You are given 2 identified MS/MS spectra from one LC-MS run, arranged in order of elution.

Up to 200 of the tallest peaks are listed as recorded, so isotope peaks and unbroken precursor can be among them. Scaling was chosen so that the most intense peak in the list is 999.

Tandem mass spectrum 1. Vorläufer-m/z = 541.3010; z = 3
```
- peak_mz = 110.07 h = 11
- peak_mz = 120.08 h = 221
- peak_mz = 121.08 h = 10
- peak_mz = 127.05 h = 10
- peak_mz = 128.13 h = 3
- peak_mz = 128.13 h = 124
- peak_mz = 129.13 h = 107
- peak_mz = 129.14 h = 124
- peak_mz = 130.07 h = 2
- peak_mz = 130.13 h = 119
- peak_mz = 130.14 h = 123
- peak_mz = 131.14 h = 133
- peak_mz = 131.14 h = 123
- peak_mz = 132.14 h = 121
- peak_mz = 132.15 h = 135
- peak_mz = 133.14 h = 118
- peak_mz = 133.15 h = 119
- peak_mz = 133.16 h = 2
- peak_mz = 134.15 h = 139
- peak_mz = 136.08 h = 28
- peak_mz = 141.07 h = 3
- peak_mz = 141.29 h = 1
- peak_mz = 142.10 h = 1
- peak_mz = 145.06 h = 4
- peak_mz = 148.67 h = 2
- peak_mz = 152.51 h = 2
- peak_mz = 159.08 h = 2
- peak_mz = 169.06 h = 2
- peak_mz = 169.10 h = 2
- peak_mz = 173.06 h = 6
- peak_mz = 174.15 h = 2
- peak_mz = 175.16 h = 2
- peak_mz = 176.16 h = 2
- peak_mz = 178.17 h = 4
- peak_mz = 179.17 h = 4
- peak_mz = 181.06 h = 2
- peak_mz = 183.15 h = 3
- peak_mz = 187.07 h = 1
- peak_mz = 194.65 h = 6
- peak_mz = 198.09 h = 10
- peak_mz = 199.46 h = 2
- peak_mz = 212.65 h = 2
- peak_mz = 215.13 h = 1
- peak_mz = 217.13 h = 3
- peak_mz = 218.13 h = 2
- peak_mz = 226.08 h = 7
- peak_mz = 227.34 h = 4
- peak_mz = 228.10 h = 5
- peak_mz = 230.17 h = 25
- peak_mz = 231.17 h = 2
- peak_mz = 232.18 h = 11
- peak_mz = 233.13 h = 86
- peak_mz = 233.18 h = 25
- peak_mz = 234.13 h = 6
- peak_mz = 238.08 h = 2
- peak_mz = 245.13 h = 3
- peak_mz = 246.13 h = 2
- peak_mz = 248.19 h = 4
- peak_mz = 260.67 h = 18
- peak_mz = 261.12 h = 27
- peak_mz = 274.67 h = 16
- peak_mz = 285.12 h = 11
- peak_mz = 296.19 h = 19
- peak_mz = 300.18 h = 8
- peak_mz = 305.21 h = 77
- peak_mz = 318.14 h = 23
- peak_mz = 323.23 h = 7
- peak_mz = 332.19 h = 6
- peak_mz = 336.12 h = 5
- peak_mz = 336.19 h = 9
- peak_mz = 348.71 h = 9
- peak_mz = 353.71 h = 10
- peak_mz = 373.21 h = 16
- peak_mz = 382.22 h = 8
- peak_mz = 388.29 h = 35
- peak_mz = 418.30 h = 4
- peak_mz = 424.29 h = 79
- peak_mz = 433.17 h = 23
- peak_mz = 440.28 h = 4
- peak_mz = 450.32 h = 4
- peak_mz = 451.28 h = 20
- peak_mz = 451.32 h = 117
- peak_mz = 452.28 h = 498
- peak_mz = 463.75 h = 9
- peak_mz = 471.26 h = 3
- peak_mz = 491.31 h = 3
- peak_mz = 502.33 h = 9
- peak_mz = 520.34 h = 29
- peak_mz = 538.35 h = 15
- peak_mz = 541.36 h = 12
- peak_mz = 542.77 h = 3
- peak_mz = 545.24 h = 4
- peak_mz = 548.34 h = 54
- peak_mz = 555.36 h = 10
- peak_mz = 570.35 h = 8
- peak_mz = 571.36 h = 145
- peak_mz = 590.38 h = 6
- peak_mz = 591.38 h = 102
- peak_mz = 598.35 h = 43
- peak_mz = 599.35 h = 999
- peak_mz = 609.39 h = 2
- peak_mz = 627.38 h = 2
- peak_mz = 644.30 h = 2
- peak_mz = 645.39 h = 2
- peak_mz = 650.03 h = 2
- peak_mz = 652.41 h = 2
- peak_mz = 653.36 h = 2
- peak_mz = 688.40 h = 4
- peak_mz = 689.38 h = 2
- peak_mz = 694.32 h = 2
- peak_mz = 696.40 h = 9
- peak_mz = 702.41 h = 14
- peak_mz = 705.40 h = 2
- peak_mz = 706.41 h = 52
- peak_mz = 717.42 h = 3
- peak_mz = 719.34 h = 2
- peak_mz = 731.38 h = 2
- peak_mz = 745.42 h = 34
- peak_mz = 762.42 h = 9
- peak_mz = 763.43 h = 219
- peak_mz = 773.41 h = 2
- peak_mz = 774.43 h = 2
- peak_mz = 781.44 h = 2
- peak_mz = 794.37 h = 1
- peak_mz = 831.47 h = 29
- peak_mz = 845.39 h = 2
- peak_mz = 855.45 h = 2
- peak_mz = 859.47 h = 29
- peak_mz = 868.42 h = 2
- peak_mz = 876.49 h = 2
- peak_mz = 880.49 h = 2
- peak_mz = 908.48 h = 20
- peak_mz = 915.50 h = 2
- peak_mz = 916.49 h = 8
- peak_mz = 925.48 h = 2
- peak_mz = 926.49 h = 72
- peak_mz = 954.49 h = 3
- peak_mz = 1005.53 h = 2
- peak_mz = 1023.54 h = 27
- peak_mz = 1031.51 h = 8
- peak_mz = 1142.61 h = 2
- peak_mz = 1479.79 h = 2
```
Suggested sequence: (tmtpro)-FFPYGDAS(-h2o)K(tmtpro)
Confidence in the match: highly likely, 85%
Runners-up: -
Elemental formula: C66[13C]14H114N12[15N]4O19
Calculated monoisotopic mass: 1620.8797 Da
Bonds covered: 8 of 8
Order taken from the database: none
Assigned peaks: 451.32 y1, 520.34 y2, 260.67 y2++, 591.38 y3, 296.19 y3++, 706.41 y4, 353.71 y4++, 763.43 y5, 382.22 y5++, 926.49 y6, 463.75 y6++, 1023.54 y7, 452.28 b1, 599.35 b2, 696.40 b3, 859.47 b4, 916.49 b5, 1031.51 b6, 502.33 y2-H2O, 688.40 y4-H2O, 689.38 y4-NH3, 745.42 y5-H2O, 373.21 y5-H2O++, 908.48 y6-H2O, 1005.53 y7-H2O, 424.29 a1, 571.36 a2, 831.47 a4, 141.07 int(AS(-h2o)), 145.06 int(GD-CO), 159.08 int(DA-CO), 173.06 int(GD), 187.07 int(DA), 217.13 int(FP-CO), 233.13 int(PY-CO), 245.13 int(FP), 261.12 int(PY), 318.14 int(PYG), 336.12 int(YGD), 433.17 int(PYGD), 120.08 immonium F, 136.08 immonium Y, 305.21 intact tag, 128.13 tag reporter, 128.13 tag reporter, 129.13 tag reporter, 129.14 tag reporter, 130.13 tag reporter, 130.14 tag reporter, 131.14 tag reporter, 131.14 tag reporter, 132.14 tag reporter, 132.15 tag reporter, 133.14 tag reporter, 133.15 tag reporter, 133.16 tag reporter, 134.15 tag reporter, 121.08 immonium F isotope, 234.13 int(PY-CO) isotope

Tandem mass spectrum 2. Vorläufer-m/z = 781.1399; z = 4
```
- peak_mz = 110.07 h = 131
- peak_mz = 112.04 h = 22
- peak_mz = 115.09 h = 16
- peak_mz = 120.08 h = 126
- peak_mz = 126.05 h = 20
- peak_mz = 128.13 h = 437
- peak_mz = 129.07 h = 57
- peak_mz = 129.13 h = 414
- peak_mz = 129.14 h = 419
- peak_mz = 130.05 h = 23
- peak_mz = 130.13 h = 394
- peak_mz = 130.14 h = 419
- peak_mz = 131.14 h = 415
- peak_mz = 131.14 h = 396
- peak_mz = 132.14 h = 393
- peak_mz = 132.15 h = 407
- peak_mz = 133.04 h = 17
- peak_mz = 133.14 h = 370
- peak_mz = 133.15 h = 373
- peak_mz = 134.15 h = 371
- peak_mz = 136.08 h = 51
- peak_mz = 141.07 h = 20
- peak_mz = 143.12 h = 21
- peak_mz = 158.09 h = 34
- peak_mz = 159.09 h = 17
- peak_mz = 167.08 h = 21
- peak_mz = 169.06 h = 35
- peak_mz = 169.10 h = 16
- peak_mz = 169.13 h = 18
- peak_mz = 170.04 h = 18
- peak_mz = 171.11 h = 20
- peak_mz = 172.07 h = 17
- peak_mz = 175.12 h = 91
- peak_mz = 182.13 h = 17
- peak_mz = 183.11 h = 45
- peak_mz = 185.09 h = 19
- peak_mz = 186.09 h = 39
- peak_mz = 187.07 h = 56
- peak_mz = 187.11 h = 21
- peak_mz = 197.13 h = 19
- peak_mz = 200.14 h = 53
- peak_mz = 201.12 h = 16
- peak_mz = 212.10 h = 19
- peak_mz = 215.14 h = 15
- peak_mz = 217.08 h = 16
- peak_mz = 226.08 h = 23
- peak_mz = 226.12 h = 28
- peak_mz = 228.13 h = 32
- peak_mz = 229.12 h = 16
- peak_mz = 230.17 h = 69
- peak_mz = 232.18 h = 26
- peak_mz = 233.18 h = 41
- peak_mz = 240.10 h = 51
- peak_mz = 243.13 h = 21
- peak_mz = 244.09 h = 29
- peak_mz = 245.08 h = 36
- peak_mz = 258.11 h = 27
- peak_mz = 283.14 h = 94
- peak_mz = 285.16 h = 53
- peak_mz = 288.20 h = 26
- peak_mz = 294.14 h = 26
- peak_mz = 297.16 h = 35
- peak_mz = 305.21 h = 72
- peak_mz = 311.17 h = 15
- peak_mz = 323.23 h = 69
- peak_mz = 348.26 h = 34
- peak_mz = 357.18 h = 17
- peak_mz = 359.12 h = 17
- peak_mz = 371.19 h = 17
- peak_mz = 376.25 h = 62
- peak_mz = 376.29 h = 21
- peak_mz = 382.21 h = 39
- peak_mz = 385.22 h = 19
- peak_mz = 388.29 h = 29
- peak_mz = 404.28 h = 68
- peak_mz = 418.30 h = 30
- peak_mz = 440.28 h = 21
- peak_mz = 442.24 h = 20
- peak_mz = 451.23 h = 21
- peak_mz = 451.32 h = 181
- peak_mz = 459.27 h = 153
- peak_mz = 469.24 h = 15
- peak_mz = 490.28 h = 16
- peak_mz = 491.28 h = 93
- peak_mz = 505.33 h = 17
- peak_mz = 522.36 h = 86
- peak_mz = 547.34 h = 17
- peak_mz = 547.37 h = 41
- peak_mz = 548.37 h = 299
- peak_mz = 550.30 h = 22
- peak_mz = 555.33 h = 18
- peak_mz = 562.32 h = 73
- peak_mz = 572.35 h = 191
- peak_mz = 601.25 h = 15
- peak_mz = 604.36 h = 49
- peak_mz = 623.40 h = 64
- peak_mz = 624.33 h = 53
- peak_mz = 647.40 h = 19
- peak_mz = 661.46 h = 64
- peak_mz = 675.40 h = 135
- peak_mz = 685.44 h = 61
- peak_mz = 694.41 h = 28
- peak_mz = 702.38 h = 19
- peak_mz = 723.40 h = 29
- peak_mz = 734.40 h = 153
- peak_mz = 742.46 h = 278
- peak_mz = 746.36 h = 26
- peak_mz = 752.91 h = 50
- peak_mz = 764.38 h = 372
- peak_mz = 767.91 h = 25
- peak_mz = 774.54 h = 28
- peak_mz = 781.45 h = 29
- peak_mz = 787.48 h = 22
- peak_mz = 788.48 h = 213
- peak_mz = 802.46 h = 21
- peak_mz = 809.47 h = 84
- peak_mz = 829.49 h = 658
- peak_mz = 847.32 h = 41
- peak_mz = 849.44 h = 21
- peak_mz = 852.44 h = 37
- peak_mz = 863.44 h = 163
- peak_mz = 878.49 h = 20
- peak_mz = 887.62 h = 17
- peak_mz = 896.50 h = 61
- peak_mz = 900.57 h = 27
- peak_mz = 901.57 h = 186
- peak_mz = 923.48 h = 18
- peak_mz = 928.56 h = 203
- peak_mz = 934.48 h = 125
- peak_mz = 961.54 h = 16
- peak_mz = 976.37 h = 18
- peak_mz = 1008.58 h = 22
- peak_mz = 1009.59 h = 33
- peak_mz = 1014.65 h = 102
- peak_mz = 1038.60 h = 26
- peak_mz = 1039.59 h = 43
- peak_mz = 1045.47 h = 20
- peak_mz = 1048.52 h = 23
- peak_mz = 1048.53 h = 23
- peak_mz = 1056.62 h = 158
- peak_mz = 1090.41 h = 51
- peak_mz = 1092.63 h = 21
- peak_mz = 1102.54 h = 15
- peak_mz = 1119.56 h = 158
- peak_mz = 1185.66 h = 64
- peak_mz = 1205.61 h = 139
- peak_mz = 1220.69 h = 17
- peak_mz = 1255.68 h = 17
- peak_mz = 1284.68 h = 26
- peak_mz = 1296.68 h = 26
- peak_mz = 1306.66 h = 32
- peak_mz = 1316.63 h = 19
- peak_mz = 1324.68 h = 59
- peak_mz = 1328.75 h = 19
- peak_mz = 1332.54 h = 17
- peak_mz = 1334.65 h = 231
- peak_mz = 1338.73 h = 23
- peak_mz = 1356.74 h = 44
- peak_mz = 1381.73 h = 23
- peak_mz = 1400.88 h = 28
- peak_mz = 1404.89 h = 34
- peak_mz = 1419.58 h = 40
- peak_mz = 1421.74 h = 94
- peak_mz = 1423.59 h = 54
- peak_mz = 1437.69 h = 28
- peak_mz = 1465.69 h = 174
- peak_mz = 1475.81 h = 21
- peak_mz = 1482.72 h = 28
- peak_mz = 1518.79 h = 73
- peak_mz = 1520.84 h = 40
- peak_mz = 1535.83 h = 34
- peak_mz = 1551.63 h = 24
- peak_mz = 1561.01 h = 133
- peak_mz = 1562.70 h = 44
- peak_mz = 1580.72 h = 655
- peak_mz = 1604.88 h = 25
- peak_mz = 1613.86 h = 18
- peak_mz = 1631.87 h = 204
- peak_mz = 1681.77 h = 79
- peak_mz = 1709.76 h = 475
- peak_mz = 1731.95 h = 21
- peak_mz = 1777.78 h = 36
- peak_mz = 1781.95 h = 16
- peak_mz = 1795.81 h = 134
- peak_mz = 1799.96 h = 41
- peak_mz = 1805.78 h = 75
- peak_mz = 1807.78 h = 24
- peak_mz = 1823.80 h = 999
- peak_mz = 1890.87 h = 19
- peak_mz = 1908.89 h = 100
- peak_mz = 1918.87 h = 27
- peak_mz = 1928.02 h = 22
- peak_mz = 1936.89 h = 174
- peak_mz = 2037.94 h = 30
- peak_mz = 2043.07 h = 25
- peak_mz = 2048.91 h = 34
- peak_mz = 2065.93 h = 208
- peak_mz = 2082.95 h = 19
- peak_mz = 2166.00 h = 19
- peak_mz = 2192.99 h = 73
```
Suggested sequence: (tmtpro)-VTNDAREN(deam)EMDENLEQVSGIIGNLR
Confidence in the match: highly likely, 95%
Runners-up: -
Elemental formula: C122[13C]7H214N36[15N]2O49S
Calculated monoisotopic mass: 3120.5318 Da
Bonds covered: 20 of 24
Order taken from the database: N3-D4, A5-R6, E7-N8, G22-N23
Assigned peaks: 175.12 y1, 288.20 y2, 459.27 y4, 572.35 y5, 685.44 y6, 742.46 y7, 829.49 y8, 928.56 y9, 1056.62 y10, 1185.66 y11, 404.28 b1, 505.33 b2, 734.40 b4, 961.54 b6, 1205.61 b8, 1334.65 b9, 1465.69 b10, 1580.72 b11, 1709.76 b12, 1823.80 b13, 1936.89 b14, 2065.93 b15, 158.09 y1-NH3, 385.22 y3-NH3, 442.24 y4-NH3, 555.33 y5-NH3, 1038.60 y10-H2O, 1039.59 y10-NH3, 1316.63 b9-H2O, 1562.70 b11-H2O, 1805.78 b13-H2O, 1918.87 b14-H2O, 2048.91 b15-NH3, 376.29 a1, 1306.66 a9, 1681.77 a12, 1795.81 a13, 1908.89 a14, 2037.94 a15, 143.12 int(GI-CO), 169.10 int(VS-H2O), 171.11 int(GI), 172.07 int(GN), 187.07 int(DA), 187.11 int(VS), 200.14 int(NL-CO), 215.14 int(LE-CO), 217.08 int(EN(deam)-CO), 226.08 int(EN-H2O), 228.13 int(NL), 240.10 int(EQ-H2O), 243.13 int(LE), 244.09 int(EN), 245.08 int(EN(deam)), 258.11 int(EQ), 285.16 int(IGN), 357.18 int(ENL), 359.12 int(DEN), 371.19 int(LEQ), 305.21 intact tag, 128.13 tag reporter, 129.13 tag reporter, 129.14 tag reporter, 130.13 tag reporter, 130.14 tag reporter, 131.14 tag reporter, 131.14 tag reporter, 132.14 tag reporter, 132.15 tag reporter, 133.14 tag reporter, 133.15 tag reporter, 134.15 tag reporter

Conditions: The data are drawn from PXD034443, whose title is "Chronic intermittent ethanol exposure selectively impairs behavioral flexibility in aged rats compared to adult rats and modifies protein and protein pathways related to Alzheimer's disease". The sample under study is from Rattus norvegicus. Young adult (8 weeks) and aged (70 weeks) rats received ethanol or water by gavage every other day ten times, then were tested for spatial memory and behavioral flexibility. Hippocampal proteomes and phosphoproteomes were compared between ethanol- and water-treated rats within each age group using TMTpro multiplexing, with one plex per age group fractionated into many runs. Conditions of this sample: material: hippocampus; time: aged (70 weeks old at start); tmt mix: ethanol gavage and water gavage rats; fraction: 15. Digested with trypsin. The spectra were recorded on Q Exactive HF.